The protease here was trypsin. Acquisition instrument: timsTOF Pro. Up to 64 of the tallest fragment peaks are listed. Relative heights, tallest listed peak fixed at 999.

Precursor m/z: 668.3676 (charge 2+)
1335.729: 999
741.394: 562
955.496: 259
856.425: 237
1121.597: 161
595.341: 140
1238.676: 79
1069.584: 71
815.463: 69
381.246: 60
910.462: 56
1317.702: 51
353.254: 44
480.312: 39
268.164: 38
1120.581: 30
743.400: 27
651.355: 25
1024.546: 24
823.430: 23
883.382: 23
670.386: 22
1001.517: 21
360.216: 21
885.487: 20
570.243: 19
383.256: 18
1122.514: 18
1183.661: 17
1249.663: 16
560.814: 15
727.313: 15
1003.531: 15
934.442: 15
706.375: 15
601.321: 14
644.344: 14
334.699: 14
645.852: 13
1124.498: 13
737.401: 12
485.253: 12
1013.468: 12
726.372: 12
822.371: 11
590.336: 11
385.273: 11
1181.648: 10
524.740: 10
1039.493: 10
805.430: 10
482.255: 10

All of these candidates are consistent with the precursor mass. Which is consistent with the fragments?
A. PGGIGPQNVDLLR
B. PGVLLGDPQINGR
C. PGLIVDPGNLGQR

Selected: C, PGLIVDPGNLGQR. b and y ions with a match: 2 for A, 5 for B and 10 for C.

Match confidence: 99%
Ions assigned: b3 (268.164); a4 (353.254); b4 (381.246); b5 (480.312); b6 (595.341); y6 (644.344); y7 (741.394); y8 (856.425); y9 (955.496); y11 (1181.648); y12 (1238.676); parent (1335.729)